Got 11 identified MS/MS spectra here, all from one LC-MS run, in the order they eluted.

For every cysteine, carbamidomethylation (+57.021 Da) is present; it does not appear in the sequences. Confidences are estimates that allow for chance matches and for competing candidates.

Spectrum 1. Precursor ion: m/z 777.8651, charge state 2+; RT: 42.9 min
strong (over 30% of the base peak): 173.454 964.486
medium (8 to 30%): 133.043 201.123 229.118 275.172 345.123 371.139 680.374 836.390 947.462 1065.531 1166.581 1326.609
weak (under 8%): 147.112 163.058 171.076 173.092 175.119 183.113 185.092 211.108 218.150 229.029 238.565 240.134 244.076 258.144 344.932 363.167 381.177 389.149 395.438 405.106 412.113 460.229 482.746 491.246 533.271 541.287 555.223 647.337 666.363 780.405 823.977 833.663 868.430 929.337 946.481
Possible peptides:
#1 EVCTTPSNFRSEK (0.99)
Theoretical neutral mass: 1553.7144 Da
Explained intensity: 60%
Bonds covered: 7 of 12
Protein match: Carbamoyl phosphate synthase small chain (carA, D5RC88)
Organism: Fusobacterium nucleatum
Residues whose order the peaks leave open: E1-V2, P6-S7, F9-E12
Explained peaks: 133.043 = Imm-C(cam), 147.112 = y1, 185.092 = internal PS, 201.123 = a2, 211.108 = b2-H2O, 229.118 = b2, 258.144 = y2-H2O, 371.139 = b3-H2O, 389.149 = b3, 482.746 = y8²⁺, 533.271 = y9²⁺, 666.363 = y5, 780.405 = y6, 946.481 = y8-H2O, 947.462 = y8-NH3, 964.486 = y8, 1065.531 = y9, 1166.581 = y10, 1326.609 = y11

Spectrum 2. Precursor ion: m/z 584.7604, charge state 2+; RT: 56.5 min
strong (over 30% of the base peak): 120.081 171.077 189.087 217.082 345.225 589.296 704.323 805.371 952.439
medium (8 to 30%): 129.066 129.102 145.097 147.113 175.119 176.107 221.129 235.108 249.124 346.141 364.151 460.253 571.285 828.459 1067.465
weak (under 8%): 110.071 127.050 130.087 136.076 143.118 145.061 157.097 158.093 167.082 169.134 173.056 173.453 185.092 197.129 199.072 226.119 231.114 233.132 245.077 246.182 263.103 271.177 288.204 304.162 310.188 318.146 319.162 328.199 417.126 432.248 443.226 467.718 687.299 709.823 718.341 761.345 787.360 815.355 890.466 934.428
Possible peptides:
#1 TDFTDEDGIR (0.99)
Theoretical neutral mass: 1167.5044 Da
Explained intensity: 79%
Bonds covered: 9 of 9
Protein match: ABC transporter, ATP-binding protein (HMPREF0397_0640, D5RBQ5)
Organism: Fusobacterium nucleatum
Residues whose order the peaks leave open: none
Explained peaks: 120.081 = Imm-F, 145.061 = internal DG-CO, 158.093 = y1-NH3, 173.056 = internal DG, 175.119 = y1, 189.087 = a2, 199.072 = b2-H2O, 217.082 = b2, 221.129 = internal FT-CO, 231.114 = internal FT-H2O, 235.108 = internal DF-CO, 245.077 = internal DE, 249.124 = internal FT, 263.103 = internal DF, 271.177 = y2-NH3, 288.204 = y2, 328.199 = y3-NH3, 345.225 = y3, 346.141 = b3-H2O, 364.151 = b3, 417.126 = internal DEDG, 443.226 = y4-NH3, 460.253 = y4, 467.718 = y8-H2O²⁺, 571.285 = y5-H2O, 589.296 = y5, 687.299 = y6-NH3, 704.323 = y6, 787.360 = y7-H2O, 805.371 = y7, 934.428 = y8-H2O, 952.439 = y8, 1067.465 = y9

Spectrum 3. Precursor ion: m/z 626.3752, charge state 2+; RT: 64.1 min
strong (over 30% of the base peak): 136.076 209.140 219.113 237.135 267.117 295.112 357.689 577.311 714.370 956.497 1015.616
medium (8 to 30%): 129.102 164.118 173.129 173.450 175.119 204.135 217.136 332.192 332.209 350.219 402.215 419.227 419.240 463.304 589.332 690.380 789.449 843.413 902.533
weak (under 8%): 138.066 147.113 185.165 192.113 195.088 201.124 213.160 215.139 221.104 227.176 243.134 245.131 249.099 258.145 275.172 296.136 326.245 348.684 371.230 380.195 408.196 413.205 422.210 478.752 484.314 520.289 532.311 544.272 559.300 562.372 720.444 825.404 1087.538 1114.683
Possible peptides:
#1 HVIIVTGLSGAGK (0.99)
Theoretical neutral mass: 1250.7347 Da
Explained intensity: 39%
Bonds covered: 12 of 12
Protein match: Uncharacterized protein (HMPREF0397_0946, D5RCL1)
Organism: Fusobacterium nucleatum
Residues whose order the peaks leave open: none
Explained peaks: 129.102 = y1-H2O, 147.113 = y1, 204.135 = y2, 209.140 = a2, 237.135 = b2, 258.145 = y3-NH3, 275.172 = y3, 326.245 = internal VII, 332.192 = y4, 350.219 = b3, 371.230 = internal IVTG, 419.227 = y5, 463.304 = b4, 532.311 = y6, 562.372 = b5, 589.332 = y7, 690.380 = y8, 720.444 = b7, 789.449 = y9, 902.533 = y10, 1015.616 = y11, 1114.683 = y12
Probable second peptide in the scan: YMLEHGTPFR, charge 2, m/z 625.80; its peaks: 175.119 = y1, 295.112 = b2, 408.196 = b3, 419.240 = y3, 520.289 = y4, 577.311 = y5, 714.370 = y6, 843.413 = y7, 956.497 = y8, 1087.538 = y9

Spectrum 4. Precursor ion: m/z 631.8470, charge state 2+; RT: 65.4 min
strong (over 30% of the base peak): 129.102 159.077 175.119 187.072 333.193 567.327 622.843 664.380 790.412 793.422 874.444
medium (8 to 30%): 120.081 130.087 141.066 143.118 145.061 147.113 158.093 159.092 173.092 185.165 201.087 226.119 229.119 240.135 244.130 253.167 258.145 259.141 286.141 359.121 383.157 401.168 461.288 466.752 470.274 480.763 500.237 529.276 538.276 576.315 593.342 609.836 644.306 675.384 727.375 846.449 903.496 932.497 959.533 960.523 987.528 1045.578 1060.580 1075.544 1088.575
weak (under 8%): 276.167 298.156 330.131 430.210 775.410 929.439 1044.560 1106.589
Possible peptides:
#1 EALREAGFLTR (0.99)
Theoretical neutral mass: 1261.6779 Da
Explained intensity: 44%
Bonds covered: 9 of 10
Protein match: Small ribosomal subunit protein uS9 (rpsI, Q8RGG8)
Organism: Fusobacterium nucleatum
Residues whose order the peaks leave open: L3-R4
Explained peaks: 120.081 = Imm-F, 158.093 = y1-NH3, 173.092 = a2, 175.119 = y1, 201.087 = b2, 259.141 = y2-NH3, 276.167 = y2, 466.752 = y8-NH3²⁺, 470.274 = b4, 567.327 = y10²⁺, 576.315 = y5-NH3, 593.342 = y5, 622.843 = p-H2O²⁺, 664.380 = y6, 727.375 = b7, 775.410 = y7-H2O, 793.422 = y7, 846.449 = a8, 874.444 = b8, 932.497 = y8-NH3, 959.533 = a9, 987.528 = b9, 1045.578 = y9-NH3, 1060.580 = a10, 1088.575 = b10

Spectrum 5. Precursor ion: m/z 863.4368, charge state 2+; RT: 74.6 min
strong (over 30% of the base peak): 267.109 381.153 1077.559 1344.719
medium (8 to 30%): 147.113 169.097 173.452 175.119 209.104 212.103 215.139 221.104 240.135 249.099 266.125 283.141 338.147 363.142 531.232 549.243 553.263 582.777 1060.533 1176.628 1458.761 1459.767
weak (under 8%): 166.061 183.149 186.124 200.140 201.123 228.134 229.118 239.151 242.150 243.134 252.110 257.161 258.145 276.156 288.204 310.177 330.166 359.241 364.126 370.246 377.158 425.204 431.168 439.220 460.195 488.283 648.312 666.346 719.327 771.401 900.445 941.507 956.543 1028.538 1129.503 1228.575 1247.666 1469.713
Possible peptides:
#1 KQIQVSMNMINYEK (0.90)
Theoretical neutral mass: 1724.8590 Da
Explained intensity: 13%
Bonds covered: 9 of 13
Protein match: glutamate formimidoyltransferase (ftcD, D5RDB8)
Organism: Fusobacterium nucleatum
Residues whose order the peaks leave open: K1-Q2, S6-M9
Explained peaks: 147.113 = y1, 239.151 = b2-H2O, 240.135 = b2-NH3, 257.161 = b2, 258.145 = y2-H2O, 276.156 = y2, 370.246 = b3, 439.220 = y3, 553.263 = y4, 666.346 = y5, 1060.533 = b9, 1129.503 = y9, 1228.575 = y10, 1469.713 = y12
Probable second peptide in the scan: EHNPAVPYTVEEIAR, charge 2, m/z 862.93; its peaks: 175.119 = y1, 267.109 = b2, 359.241 = y3, 381.153 = b3, 488.283 = y4, 549.243 = b5, 648.312 = b6, 1077.559 = y9, 1176.628 = y10, 1247.666 = y11, 1344.719 = y12, 1458.761 = y13

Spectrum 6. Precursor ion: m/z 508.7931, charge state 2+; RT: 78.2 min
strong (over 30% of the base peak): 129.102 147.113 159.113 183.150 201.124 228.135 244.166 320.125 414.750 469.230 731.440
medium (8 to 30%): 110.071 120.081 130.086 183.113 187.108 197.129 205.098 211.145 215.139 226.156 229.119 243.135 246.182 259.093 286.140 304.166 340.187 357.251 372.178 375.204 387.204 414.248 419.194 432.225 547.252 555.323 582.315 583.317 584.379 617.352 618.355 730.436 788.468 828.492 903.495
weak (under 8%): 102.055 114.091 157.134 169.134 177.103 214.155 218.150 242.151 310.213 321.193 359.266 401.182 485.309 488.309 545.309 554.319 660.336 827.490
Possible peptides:
#1 IDGFVQIPK (0.99)
Theoretical neutral mass: 1015.5702 Da
Explained intensity: 41%
Bonds covered: 8 of 8
Protein match: Outer membrane protein beta-barrel domain-containing protein (HMPREF0397_1133, D5RD48)
Organism: Fusobacterium nucleatum
Residues whose order the peaks leave open: none
Explained peaks: 120.081 = Imm-F, 129.102 = y1-H2O, 130.086 = y1-NH3, 147.113 = y1, 201.124 = a2, 226.156 = y2-H2O, 229.119 = b2, 244.166 = y2, 286.140 = b3, 304.166 = internal GFV, 320.125 = internal DGF, 357.251 = y3, 375.204 = internal FVQ, 419.194 = internal DGFV, 432.225 = internal GFVQ, 485.309 = y4, 584.379 = y5, 660.336 = b6, 731.440 = y6, 788.468 = y7, 903.495 = y8
Probable second peptide in the scan: SVPLEEIVK, charge 2, m/z 507.30; its peaks: 187.108 = b2, 246.182 = y2, 359.266 = y3, 488.309 = y4, 617.352 = y5, 730.436 = y6, 827.490 = y7

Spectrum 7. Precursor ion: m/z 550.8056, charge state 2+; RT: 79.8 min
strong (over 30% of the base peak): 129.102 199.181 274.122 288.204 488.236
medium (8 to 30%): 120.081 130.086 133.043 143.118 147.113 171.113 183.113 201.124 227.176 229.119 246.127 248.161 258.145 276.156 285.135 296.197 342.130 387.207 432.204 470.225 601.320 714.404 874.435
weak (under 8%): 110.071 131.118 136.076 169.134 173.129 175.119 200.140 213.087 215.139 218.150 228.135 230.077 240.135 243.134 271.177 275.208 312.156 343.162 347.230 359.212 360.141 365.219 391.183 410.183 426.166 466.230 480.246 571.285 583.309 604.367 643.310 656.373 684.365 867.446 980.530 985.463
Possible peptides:
#1 ILCIIPDEK (0.99)
Theoretical neutral mass: 1099.5947 Da
Explained intensity: 60%
Bonds covered: 7 of 8
Protein match: Glycosyltransferase, group 1 family protein (HMPREF0397_0702, D5RBW7)
Organism: Fusobacterium nucleatum
Residues whose order the peaks leave open: none
Explained peaks: 129.102 = y1-H2O, 130.086 = y1-NH3, 133.043 = Imm-C(cam), 147.113 = y1, 199.181 = a2, 213.087 = internal PD, 227.176 = b2, 246.127 = internal LC-CO, 258.145 = y2-H2O, 274.122 = internal LC, 276.156 = y2, 342.130 = internal PDE, 359.212 = a3, 387.207 = b3, 391.183 = y3, 470.225 = y4-H2O, 488.236 = y4, 583.309 = y5-H2O, 601.320 = y5, 714.404 = y6, 874.435 = y7

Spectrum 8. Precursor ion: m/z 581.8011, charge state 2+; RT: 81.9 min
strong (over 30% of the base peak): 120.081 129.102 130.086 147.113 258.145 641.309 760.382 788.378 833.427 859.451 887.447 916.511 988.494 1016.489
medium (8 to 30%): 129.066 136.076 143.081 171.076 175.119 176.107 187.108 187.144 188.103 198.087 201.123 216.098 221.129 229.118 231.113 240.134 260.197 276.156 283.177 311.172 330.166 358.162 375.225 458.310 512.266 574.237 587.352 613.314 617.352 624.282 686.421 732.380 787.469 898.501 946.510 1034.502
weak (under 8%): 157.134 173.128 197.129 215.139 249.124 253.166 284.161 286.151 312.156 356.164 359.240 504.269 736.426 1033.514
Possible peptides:
#1 (-17.03)-QMIREFVEK (0.99)
Theoretical neutral mass: 1161.5852 Da
Explained intensity: 61%
Bonds covered: 6 of 8
Protein match: Acyl-CoA dehydrogenase, C-terminal domain protein (bcd2, D5RDU9)
Organism: Fusobacterium nucleatum
Residues whose order the peaks leave open: Q1-I3
Explained peaks: 120.081 = Imm-F, 129.102 = y1-H2O, 130.086 = y1-NH3, 147.113 = y1, 201.123 = internal VE-CO, 229.118 = internal VE, 258.145 = y2-H2O, 276.156 = y2, 286.151 = internal RE, 312.156 = b5-H2O²⁺, 356.164 = b3, 375.225 = y3, 512.266 = b4, 613.314 = a5, 624.282 = b5-NH3, 641.309 = b5, 760.382 = a6, 788.378 = b6, 859.451 = a7, 887.447 = b7, 988.494 = a8, 1016.489 = b8

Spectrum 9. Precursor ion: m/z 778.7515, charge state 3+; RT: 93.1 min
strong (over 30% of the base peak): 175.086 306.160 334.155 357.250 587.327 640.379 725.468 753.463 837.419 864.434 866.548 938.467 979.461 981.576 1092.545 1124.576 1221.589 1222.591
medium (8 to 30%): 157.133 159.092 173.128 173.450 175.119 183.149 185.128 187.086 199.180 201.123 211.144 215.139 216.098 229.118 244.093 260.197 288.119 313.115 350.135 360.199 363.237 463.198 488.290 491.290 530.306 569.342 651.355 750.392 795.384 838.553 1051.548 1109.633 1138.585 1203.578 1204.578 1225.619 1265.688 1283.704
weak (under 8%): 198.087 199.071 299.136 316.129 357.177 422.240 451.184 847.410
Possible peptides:
#1 IIRGEALIDQSSITGEYMPIK (0.99)
Theoretical neutral mass: 2333.2301 Da
Explained intensity: 45%
Bonds covered: 14 of 20
Protein match: Heavy metal translocating P-type ATPase (HMPREF0397_1123, D5RD38)
Organism: Fusobacterium nucleatum
Residues whose order the peaks leave open: I1-E5, G15-E16, I20-K21
Explained peaks: 199.180 = a2, 260.197 = y2, 288.119 = internal TGE, 350.135 = internal GEY, 357.177 = internal IDQ, 357.250 = y3, 451.184 = internal TGEY, 488.290 = y4, 491.290 = b9²⁺, 569.342 = b5, 640.379 = b6, 651.355 = y5, 725.468 = a7, 753.463 = b7, 837.419 = y7, 838.553 = a8, 866.548 = b8, 938.467 = y8, 981.576 = b9, 1051.548 = y9, 1109.633 = b10, 1138.585 = y10, 1225.619 = y11, 1265.688 = b12-H2O, 1283.704 = b12
Probable second peptide in the scan: FWEIDNYGGIGQR, charge 2, m/z 777.87; its peaks: 175.119 = y1, 334.155 = b2, 360.199 = y3, 463.198 = b3, 530.306 = y5, 587.327 = y6, 750.392 = y7, 864.434 = y8, 979.461 = y9, 1092.545 = y10, 1221.589 = y11

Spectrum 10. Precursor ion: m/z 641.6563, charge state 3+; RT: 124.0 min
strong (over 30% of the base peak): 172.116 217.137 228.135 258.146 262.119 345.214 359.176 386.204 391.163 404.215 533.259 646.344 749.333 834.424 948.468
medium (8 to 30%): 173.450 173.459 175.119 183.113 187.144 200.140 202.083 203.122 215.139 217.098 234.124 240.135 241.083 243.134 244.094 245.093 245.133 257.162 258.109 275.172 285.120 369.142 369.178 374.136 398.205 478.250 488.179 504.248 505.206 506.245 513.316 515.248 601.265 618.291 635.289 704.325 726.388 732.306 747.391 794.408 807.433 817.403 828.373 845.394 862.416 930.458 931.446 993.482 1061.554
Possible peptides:
#1 MINFENILNSTLEEQK (0.99)
Theoretical neutral mass: 1921.9455 Da
Explained intensity: 73%
Bonds covered: 13 of 15
Protein match: Pseudaminic acid synthase (pseI, D5RFF8)
Organism: Fusobacterium nucleatum
Residues whose order the peaks leave open: M1-I2, Q15-K16
Explained peaks: 187.144 = internal TL-CO, 200.140 = internal IN-CO, 202.083 = internal NS, 215.139 = internal TL, 217.137 = a2, 228.135 = internal IN, 234.124 = internal NF-CO, 243.134 = internal LE, 244.094 = internal EN, 245.133 = b2, 257.162 = y2-H2O, 258.109 = internal EQ, 258.146 = y2-NH3, 262.119 = internal NF, 275.172 = y2, 359.176 = b3, 386.204 = y3-H2O, 391.163 = internal NFE, 404.215 = y3, 478.250 = a4, 504.248 = internal INFE, 505.206 = internal NFEN, 506.245 = b4, 515.248 = y4-H2O, 533.259 = y4, 635.289 = b5, 646.344 = y5, 732.306 = b6-NH3, 747.391 = y6, 749.333 = b6, 817.403 = y7-NH3, 834.424 = y7, 845.394 = b7-NH3, 862.416 = b7, 930.458 = y8-H2O, 931.446 = y8-NH3, 948.468 = y8, 1061.554 = y9

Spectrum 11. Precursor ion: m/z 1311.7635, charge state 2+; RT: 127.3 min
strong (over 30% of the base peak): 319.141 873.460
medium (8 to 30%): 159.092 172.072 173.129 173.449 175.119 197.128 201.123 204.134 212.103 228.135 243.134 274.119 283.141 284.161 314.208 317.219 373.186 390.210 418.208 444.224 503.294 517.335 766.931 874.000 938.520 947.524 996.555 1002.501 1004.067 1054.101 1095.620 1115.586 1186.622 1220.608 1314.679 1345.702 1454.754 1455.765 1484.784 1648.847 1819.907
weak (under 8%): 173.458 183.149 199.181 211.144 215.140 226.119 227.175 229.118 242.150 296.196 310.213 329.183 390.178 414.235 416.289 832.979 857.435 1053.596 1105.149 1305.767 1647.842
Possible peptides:
#1 GKLDGAAQRVPVITGSITELVTVLGK (0.90)
Theoretical neutral mass: 2621.5116 Da
Explained intensity: 20%
Bonds covered: 9 of 25
Protein match: Glyceraldehyde-3-phosphate dehydrogenase (gap, D5RAR0)
Organism: Fusobacterium nucleatum
Residues whose order the peaks leave open: G1-D4, G5-V10, P11-I13, T14-E19, G25-K26
Explained peaks: 204.134 = y2, 317.219 = y3, 414.235 = b4, 416.289 = y4, 517.335 = y5, 766.931 = b16-H2O²⁺, 874.000 = b18-H2O²⁺, 938.520 = b19-H2O²⁺, 947.524 = b19²⁺, 996.555 = b10, 1004.067 = b20²⁺, 1053.596 = b21²⁺, 1054.101 = b21²⁺ 13C, 1095.620 = b22-NH3²⁺, 1105.149 = y22²⁺, 1305.767 = b13

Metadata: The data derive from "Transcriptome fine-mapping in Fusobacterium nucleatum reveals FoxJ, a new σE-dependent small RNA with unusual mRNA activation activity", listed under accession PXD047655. Sample from Fusobacterium nucleatum subsp. nucleatum ATCC 23726. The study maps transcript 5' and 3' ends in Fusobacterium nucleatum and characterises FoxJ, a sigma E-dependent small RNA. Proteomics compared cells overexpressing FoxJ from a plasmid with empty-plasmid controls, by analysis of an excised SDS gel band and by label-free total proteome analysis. The sample: strain: ATCC 23726; material: cells; genome: NZ_CP028109.1. The enzyme used for digestion was trypsin. Fragment spectra were generated by HCD and measured on Orbitrap Fusion.